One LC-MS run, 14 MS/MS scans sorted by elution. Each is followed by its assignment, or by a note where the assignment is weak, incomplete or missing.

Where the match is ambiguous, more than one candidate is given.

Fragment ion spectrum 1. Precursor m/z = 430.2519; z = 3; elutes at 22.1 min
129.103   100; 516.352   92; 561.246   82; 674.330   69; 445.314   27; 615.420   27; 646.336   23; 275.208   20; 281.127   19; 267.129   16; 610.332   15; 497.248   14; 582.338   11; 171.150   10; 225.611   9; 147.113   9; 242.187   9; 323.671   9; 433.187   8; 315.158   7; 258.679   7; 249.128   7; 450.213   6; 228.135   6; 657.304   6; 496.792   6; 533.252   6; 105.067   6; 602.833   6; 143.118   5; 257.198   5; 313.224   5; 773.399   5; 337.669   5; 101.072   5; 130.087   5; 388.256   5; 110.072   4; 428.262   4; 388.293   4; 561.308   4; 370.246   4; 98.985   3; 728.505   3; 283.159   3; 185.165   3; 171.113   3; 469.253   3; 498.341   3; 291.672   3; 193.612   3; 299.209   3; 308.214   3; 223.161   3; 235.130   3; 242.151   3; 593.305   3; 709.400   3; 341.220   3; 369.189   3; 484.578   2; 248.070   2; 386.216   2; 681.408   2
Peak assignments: 147.113 = y1, 275.208 = y2, 388.293 = y3, 445.314 = y4, 223.161 = y4++, 516.352 = y5, 258.679 = y5++, 615.420 = y6, 308.214 = y6++, 728.505 = y7, 433.187 = b3, 561.246 = b4, 281.127 = b4++, 674.330 = b5, 337.669 = b5++, 773.399 = b6, 129.103 = y1-H2O, 130.087 = y1-NH3, 257.198 = y2-H2O, 369.189 = b3-CH4SO, 497.248 = b4-CH4SO, 610.332 = b5-CH4SO, 657.304 = b5-NH3, 709.400 = b6-CH4SO, 533.252 = a4, 646.336 = a5, 143.118 = int. VA-CO, 171.113 = int. VA, 228.135 = int. VAG, 242.151 = int. QL, 242.187 = int. LK, 299.209 = int. GLK, 341.220 = int. QLV, 370.246 = int. AGLK, 101.072 = immonium Q
Putative IDs:
* M(ox)REQLVAGLKK	99%
Theoretical neutral mass: 1287.7333 Da
Precursor mass error: +0.4 ppm
Backbone bonds with an ion: 8 of 10

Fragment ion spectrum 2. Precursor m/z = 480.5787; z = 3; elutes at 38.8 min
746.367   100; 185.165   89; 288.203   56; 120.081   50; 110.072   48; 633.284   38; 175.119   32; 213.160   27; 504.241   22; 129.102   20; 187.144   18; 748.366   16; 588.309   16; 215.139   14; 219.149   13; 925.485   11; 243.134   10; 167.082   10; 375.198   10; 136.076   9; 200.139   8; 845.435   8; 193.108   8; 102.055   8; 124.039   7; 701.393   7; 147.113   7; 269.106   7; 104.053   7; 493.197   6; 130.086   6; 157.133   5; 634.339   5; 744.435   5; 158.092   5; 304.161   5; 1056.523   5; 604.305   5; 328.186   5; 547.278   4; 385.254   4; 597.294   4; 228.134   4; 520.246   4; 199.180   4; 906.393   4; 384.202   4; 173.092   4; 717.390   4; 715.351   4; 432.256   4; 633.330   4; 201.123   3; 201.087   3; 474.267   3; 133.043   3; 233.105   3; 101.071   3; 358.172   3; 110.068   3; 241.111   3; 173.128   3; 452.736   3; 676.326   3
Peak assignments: 175.119 = y1, 288.203 = y2, 474.267 = y4, 588.309 = y5, 701.393 = y6, 925.485 = y8, 1056.523 = y9, 597.294 = y10++, 384.202 = b3, 158.092 = y1-NH3, 219.149 = a2, 493.197 = int. HMSH, 104.053 = immonium M, 110.072 = immonium H, 120.081 = immonium F
Putative IDs:
* FVHMSHLNADIR	99%
Theoretical neutral mass: 1438.7140 Da
Precursor mass error: +0.2 ppm
Backbone bonds with an ion: 8 of 11
Further peaks fit a co-eluting peptide: LVIEEAER, charge 2, m/z 479.76; its peaks: 213.160 = b2, 304.161 = y2, 375.198 = y3, 504.241 = y4, 633.284 = y5, 746.367 = y6, 845.435 = y7

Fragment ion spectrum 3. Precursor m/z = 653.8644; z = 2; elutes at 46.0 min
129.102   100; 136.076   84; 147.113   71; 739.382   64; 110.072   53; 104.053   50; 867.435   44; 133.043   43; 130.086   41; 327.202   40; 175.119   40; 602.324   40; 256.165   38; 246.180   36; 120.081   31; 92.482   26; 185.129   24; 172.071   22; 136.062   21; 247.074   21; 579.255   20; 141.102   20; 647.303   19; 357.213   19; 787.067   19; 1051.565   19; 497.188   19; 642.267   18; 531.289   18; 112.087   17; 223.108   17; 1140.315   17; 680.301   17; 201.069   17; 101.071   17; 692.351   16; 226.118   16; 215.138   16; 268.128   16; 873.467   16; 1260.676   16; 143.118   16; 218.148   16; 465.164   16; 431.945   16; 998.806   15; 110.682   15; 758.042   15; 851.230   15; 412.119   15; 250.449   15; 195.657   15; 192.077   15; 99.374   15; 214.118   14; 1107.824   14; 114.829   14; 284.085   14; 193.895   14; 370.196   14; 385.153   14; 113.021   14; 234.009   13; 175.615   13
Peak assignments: 175.119 = y1, 531.289 = y5, 602.324 = y6, 739.382 = y7, 370.196 = y7++, 867.435 = y8, 1051.565 = y10, 185.129 = b2, 256.165 = b3, 327.202 = b4, 101.071 = immonium Q, 110.072 = immonium H, 112.087 = immonium R-NH3
Putative IDs:
* ALAALQHAGELGR	99%
Theoretical neutral mass: 1305.7153 Da
Precursor mass error: -0.8 ppm
Backbone bonds with an ion: 8 of 12

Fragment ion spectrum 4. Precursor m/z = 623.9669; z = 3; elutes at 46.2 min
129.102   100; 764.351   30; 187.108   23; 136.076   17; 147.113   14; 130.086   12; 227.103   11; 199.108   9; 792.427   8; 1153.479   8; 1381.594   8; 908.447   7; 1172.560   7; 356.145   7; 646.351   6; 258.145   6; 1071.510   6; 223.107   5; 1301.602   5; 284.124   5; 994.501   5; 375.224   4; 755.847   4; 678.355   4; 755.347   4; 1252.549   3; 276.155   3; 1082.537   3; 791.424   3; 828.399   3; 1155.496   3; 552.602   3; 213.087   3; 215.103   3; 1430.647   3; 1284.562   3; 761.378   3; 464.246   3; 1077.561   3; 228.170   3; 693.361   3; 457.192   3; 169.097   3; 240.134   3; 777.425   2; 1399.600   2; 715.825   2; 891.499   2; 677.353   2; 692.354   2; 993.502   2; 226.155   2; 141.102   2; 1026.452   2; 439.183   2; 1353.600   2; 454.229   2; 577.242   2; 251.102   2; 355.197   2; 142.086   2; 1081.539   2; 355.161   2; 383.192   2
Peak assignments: 147.113 = y1, 276.155 = y2, 375.224 = y3, 646.351 = y5, 761.378 = y6, 908.447 = y7, 1071.510 = y8, 1172.560 = y9, 1301.602 = y10, 1430.647 = y11, 715.825 = y11++, 764.351 = y12++, 828.399 = y13++, 552.602 = y13+++, 215.103 = b2, 129.102 = y1-H2O, 130.086 = y1-NH3, 258.145 = y2-H2O, 755.347 = y12-H2O++, 187.108 = a2, 199.108 = int. PE-CO, 226.155 = int. KP, 227.103 = int. PE, 228.170 = int. VK, 355.197 = int. KPE, 356.145 = int. PEE, 457.192 = int. PEET, 136.076 = immonium Y, 755.847 = y12-H2O++ M+1
Putative IDs:
* DVKPEETYFDRDVEK	99%
Theoretical neutral mass: 1868.8792 Da
Precursor mass error: -0.2 ppm
Backbone bonds with an ion: 12 of 14

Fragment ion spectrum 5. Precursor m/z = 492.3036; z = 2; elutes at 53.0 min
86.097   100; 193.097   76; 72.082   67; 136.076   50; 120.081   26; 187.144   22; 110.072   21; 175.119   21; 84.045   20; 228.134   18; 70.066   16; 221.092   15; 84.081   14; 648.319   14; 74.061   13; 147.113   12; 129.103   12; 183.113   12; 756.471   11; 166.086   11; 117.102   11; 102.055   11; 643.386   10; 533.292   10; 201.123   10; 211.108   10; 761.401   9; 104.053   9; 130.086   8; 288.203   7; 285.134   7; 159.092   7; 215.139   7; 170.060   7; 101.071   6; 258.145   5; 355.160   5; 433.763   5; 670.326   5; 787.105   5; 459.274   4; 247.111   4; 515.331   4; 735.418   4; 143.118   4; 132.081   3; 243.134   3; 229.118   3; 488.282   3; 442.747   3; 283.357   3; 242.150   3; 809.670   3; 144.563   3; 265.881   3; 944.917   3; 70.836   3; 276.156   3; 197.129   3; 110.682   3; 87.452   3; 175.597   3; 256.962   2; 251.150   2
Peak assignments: 175.119 = y1, 288.203 = y2, 515.331 = y4, 643.386 = y5, 756.471 = y6, 228.134 = b2, 211.108 = b2-NH3, 72.082 = immonium V, 84.045 = immonium Q-NH3, 86.097 = immonium L/I, 101.071 = immonium Q
Putative IDs:
* VQIQQVLR	95%
Theoretical neutral mass: 982.5924 Da
Precursor mass error: +0.3 ppm
Backbone bonds with an ion: 5 of 7

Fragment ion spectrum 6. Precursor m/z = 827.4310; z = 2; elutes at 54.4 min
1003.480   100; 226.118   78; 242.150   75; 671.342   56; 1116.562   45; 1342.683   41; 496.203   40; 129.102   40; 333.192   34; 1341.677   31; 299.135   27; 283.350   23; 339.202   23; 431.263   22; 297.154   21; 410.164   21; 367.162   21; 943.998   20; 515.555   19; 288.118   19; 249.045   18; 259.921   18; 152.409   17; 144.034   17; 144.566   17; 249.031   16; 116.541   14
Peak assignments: 431.263 = y5, 1003.480 = y12, 1116.562 = y13, 1341.677 = y15, 671.342 = y15++, 242.150 = b3, 129.102 = y1-H2O, 226.118 = int. GAP, 297.154 = int. APQ, 339.202 = int. PQI, 1342.683 = y15 M+1
Putative IDs:
* ALGAPQIGGGASQDGGGIK	90%
Theoretical neutral mass: 1652.8482 Da
Precursor mass error: -0.5 ppm
Backbone bonds with an ion: 5 of 18

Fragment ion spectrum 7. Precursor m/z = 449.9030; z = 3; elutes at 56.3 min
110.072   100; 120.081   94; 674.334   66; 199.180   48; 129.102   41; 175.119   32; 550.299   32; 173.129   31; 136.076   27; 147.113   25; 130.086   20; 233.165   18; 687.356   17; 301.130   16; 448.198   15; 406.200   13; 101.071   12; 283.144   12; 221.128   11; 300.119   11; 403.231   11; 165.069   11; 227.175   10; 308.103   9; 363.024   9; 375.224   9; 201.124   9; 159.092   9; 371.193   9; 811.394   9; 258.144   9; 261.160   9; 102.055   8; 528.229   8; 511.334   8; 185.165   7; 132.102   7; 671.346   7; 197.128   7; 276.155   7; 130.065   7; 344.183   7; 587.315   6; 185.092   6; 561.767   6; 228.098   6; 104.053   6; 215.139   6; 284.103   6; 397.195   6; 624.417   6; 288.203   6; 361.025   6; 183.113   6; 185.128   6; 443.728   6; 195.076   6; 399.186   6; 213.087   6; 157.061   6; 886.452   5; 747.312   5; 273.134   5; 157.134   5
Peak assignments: 147.113 = y1, 276.155 = y2, 375.224 = y3, 674.334 = y6, 811.394 = y7, 406.200 = y7++, 227.175 = b2, 129.102 = y1-H2O, 130.086 = y1-NH3, 258.144 = y2-H2O, 397.195 = y7-H2O++, 199.180 = a2, 185.092 = int. PS, 233.165 = int. LF-CO, 261.160 = int. LF, 273.134 = int. YH-CO, 300.119 = int. PSD, 301.130 = int. YH, 399.186 = int. PSDV, 448.198 = int. FYH, 528.229 = int. PSDVE, 102.055 = immonium E, 110.072 = immonium H, 120.081 = immonium F, 136.076 = immonium Y
Putative IDs:
* ILFYHPSDVEK	99%
Theoretical neutral mass: 1346.6871 Da
Precursor mass error: +0.1 ppm
Backbone bonds with an ion: 6 of 10

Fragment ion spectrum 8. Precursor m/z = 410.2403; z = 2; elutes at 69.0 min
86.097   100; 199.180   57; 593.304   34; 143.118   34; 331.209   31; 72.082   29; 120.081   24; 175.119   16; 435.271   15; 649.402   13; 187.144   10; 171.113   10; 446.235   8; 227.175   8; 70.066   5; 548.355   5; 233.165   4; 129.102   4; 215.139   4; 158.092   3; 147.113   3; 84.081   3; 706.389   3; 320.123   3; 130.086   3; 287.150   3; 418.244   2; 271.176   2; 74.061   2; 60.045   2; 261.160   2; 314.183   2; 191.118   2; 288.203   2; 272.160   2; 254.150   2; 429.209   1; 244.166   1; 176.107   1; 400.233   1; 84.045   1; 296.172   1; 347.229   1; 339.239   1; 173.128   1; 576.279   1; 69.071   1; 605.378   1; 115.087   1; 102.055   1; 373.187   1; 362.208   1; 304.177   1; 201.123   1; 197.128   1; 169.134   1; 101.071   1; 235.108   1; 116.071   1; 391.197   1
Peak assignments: 175.119 = y1, 331.209 = y3, 446.235 = y4, 593.304 = y5, 706.389 = y6, 227.175 = b2, 158.092 = y1-NH3, 314.183 = y3-NH3, 429.209 = y4-NH3, 576.279 = y5-NH3, 199.180 = a2, 233.165 = int. IF-CO, 261.160 = int. IF, 320.123 = int. FDG, 72.082 = immonium V, 86.097 = immonium L/I, 120.081 = immonium F
Putative IDs:
* LIFDGVR	80%
* LLFDGVR	20%
The I/L forms fit the peaks equally well.

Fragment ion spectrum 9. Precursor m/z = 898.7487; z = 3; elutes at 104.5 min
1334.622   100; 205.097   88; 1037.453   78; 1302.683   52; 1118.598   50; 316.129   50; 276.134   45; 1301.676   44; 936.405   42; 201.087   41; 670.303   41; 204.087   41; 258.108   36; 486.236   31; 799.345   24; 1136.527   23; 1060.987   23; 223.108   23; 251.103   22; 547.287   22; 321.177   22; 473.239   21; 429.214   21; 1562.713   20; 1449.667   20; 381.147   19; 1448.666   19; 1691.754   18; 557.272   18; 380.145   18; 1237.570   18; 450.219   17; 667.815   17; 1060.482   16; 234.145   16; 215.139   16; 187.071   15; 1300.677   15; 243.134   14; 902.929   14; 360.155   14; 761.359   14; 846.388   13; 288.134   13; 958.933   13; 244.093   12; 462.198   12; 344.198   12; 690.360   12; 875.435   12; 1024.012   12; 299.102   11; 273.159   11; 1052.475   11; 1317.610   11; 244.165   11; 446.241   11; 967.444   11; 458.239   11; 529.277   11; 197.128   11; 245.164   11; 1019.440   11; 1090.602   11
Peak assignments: 234.145 = y2, 321.177 = y3, 450.219 = y4, 670.303 = y6, 799.345 = y7, 936.405 = y8, 1037.453 = y9, 1136.527 = y10, 1237.570 = y11, 1334.622 = y12, 667.815 = y12++, 1448.666 = y13, 1562.713 = y14, 1691.754 = y15, 902.929 = y16++, 967.444 = y17++, 1060.482 = y18++, 205.097 = b2, 276.134 = b3, 462.198 = b5, 761.359 = b7, 1019.440 = y9-H2O, 958.933 = y17-NH3++, 557.272 = b6-H2O, 187.071 = int. EG, 201.087 = int. AE, 215.139 = int. EI-CO, 243.134 = int. EI, 244.093 = int. EN, 258.108 = int. AEG, 288.134 = int. WE-CO, 316.129 = int. WE, 380.145 = int. YES, 429.214 = int. LWE, 486.236 = int. EGLW, 1060.987 = y18++ M+1, 1449.667 = y13 M+1
Putative IDs:
* GFAEGLWEIENNPTVTHEGYESSK	99%
Theoretical neutral mass: 2693.2245 Da
Precursor mass error: -0.1 ppm
Backbone bonds with an ion: 19 of 23

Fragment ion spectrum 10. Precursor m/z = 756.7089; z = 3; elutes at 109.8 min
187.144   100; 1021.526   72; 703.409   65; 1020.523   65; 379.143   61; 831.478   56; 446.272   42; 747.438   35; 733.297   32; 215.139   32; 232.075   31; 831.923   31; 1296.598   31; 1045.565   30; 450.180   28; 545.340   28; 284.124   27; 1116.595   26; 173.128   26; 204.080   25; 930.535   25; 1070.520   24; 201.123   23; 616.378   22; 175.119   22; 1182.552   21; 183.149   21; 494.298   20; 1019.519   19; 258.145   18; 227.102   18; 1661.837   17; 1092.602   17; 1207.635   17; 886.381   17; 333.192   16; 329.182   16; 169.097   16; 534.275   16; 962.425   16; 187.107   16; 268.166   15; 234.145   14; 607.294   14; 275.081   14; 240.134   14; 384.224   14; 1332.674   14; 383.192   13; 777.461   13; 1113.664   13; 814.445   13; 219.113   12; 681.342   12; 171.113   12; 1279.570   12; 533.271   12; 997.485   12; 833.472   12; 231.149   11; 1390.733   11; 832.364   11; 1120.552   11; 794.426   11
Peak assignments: 777.461 = y6, 1092.602 = y9, 1207.635 = y10, 1661.837 = y14, 1070.520 = y18++, 607.294 = b5, 962.425 = b8
Putative IDs:
* KFAMEPEEVDSEVLRDFVK	90%
Theoretical neutral mass: 2267.1144 Da
Precursor mass error: -4.2 ppm
Backbone bonds with an ion: 6 of 18

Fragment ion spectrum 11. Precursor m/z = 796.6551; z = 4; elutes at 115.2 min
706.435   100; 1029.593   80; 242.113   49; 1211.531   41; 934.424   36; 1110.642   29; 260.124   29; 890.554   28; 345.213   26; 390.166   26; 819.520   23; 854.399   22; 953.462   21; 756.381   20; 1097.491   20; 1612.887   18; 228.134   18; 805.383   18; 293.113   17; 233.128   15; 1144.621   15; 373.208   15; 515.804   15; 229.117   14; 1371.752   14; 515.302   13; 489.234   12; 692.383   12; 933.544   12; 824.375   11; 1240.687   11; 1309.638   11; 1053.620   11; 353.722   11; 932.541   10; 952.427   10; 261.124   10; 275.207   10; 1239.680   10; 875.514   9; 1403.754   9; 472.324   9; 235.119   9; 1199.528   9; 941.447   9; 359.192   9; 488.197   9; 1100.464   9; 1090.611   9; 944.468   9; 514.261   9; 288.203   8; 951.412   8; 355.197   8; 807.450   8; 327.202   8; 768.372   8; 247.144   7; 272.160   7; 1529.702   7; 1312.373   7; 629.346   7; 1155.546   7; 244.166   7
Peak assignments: 275.207 = y2, 875.514 = y8, 932.541 = y9, 1029.593 = y10, 515.302 = y10++, 1144.621 = y11, 1371.752 = y13, 229.117 = b2, 514.261 = b4, 805.383 = b6, 934.424 = b7, 1097.491 = b8, 1211.531 = b9, 1240.687 = y12-NH3, 272.160 = int. ASL, 327.202 = int. VLN, 359.192 = int. ASLS, 390.166 = int. PYE, 489.234 = int. PYEV, 515.804 = y10++ M+1, 933.544 = y9 M+1
Putative IDs:
* LDREYQEYNPYEVLNLDPGASLSEIKK	99%
Theoretical neutral mass: 3182.5772 Da
Precursor mass error: +4.4 ppm
Backbone bonds with an ion: 12 of 26

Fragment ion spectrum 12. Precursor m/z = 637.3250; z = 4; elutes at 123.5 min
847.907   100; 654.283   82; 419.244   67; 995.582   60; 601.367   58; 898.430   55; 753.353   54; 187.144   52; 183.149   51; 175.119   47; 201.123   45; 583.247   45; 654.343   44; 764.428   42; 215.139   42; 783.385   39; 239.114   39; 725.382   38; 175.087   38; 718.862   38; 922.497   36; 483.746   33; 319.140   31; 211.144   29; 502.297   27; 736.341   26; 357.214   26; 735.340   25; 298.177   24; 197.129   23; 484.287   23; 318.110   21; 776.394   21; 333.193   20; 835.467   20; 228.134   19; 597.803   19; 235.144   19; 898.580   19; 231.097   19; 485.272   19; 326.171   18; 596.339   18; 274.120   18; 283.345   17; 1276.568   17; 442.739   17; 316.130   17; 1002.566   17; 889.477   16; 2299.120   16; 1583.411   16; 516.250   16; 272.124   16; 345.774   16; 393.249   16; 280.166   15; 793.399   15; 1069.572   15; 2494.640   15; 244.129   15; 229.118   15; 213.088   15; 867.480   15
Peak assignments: 502.297 = y4, 601.367 = y5, 764.428 = y6, 835.467 = y7, 922.497 = y8, 1069.572 = y9, 239.114 = b2, 583.247 = b5, 654.283 = b6, 753.353 = b7, 357.214 = y3-NH3, 484.287 = y4-H2O, 485.272 = y4-NH3, 735.340 = b7-H2O, 847.907 = b16-NH3++, 280.166 = int. PLS-H2O, 298.177 = int. PLS, 596.339 = int. PLSLGQ
Putative IDs:
* THTQDAVPLSLGQEFSAYVQQVK	90%
Theoretical neutral mass: 2545.2813 Da
Precursor mass error: -4.1 ppm
Backbone bonds with an ion: 10 of 22

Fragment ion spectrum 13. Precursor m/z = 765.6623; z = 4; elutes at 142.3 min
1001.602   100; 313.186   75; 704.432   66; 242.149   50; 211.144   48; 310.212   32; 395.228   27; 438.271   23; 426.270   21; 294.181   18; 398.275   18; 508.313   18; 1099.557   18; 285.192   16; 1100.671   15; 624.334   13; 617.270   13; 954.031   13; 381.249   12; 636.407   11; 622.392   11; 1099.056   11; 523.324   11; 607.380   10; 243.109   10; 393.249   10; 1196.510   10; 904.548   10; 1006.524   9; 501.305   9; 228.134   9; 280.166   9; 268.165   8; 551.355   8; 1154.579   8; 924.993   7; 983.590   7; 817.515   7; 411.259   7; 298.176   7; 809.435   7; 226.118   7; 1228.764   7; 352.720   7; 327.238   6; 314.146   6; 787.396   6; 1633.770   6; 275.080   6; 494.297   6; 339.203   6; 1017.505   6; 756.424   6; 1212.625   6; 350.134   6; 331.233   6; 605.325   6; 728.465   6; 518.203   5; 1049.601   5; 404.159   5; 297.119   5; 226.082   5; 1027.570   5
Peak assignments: 294.181 = y2, 395.228 = y3, 508.313 = y4, 607.380 = y5, 704.432 = y6, 352.720 = y6++, 817.515 = y7, 904.548 = y8, 1001.602 = y9, 501.305 = y9++, 1100.671 = y10, 1228.764 = y11, 809.435 = y14++, 1099.056 = y19++, 1212.625 = y21++, 242.149 = b3, 313.186 = b4, 426.270 = b5, 523.324 = b6, 636.407 = b7, 1049.601 = b11, 983.590 = y9-H2O, 1154.579 = y20-NH3++, 285.192 = a4, 398.275 = a5, 211.144 = int. IP, 228.134 = int. VQ, 275.080 = int. NC(cam), 280.166 = int. PSL-H2O, 298.176 = int. PSL, 310.212 = int. PLV, 339.203 = int. GAIP, 350.134 = int. GEY, 404.159 = int. C(cam)DK, 411.259 = int. PVIT, 438.271 = int. PLVQ, 494.297 = int. PSLPV, 518.203 = int. NC(cam)DK, 624.334 = int. PLVQGE, 1099.557 = y19++ M+1
Putative IDs:
* AIGAIPLVQGEYMVNC(cam)DKVPSLPVITFK	99%
Theoretical neutral mass: 3058.6235 Da
Precursor mass error: -1.1 ppm
Backbone bonds with an ion: 18 of 27

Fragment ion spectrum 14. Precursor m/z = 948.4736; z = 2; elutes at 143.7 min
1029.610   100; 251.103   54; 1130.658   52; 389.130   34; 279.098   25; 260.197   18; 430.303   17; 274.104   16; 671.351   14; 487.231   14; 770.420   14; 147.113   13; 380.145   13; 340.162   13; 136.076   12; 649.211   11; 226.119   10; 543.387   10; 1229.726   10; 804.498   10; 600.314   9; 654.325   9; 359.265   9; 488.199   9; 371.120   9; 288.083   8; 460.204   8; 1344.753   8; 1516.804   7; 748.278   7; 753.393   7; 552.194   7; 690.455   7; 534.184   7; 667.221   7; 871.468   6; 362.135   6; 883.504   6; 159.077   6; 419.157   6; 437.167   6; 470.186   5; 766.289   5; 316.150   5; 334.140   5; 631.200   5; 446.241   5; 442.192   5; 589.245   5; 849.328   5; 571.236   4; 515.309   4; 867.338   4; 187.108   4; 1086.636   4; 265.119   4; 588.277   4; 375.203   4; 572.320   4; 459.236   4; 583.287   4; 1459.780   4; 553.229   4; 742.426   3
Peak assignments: 147.113 = y1, 260.197 = y2, 359.265 = y3, 430.303 = y4, 543.387 = y5, 690.455 = y6, 804.498 = y7, 1029.610 = y9, 515.309 = y9++, 1130.658 = y10, 1229.726 = y11, 1344.753 = y12, 1459.780 = y13, 1516.804 = y14, 279.098 = b2, 380.145 = b3, 437.167 = b4, 552.194 = b5, 667.221 = b6, 766.289 = b7, 867.338 = b8, 362.135 = b3-H2O, 419.157 = b4-H2O, 534.184 = b5-H2O, 649.211 = b6-H2O, 748.278 = b7-H2O, 849.328 = b8-H2O, 251.103 = a2, 159.077 = int. TG, 226.119 = int. PQ, 265.119 = int. YT, 274.104 = int. TGD, 288.083 = int. GDD, 316.150 = int. DVT, 340.162 = int. PQN, 375.203 = int. NFL, 389.130 = int. TGDD, 446.241 = int. NFLA, 487.231 = int. PQNF, 600.314 = int. PQNFL, 671.351 = int. PQNFLA, 136.076 = immonium Y
Putative IDs:
* DYTGDDVTPQNFLAVLK	99%
Theoretical neutral mass: 1894.9313 Da
Precursor mass error: +0.7 ppm
Backbone bonds with an ion: 14 of 16

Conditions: The sample material stems from Dicentrarchus labrax. Recorded for this sample: material: liver; time: 85 days of feeding. The proteins were cleaved with trypsin. Which instrument? Q Exactive.